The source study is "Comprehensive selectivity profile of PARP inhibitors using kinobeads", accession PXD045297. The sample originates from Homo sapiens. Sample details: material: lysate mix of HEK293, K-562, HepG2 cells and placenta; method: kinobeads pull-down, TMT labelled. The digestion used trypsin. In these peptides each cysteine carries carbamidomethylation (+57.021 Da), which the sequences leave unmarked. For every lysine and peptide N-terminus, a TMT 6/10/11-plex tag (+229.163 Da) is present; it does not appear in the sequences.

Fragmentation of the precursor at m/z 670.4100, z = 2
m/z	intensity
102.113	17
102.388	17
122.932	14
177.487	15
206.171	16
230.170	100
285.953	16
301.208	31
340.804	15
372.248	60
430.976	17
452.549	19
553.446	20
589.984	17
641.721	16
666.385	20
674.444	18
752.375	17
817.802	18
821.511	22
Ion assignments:
cleaved tag: 230.170
b1: 301.208
b2: 372.248
b4: 666.385
y4: 674.444
y5: 821.511
Proposed peptides:
1. AAFFANLK, almost certain
Chemical formula: C59[13C]8H104N12[15N]2O14
Monoisotopic mass: 1338.8066 Da
Precursor mass error: -0.8 ppm
Bond coverage: 4 of 7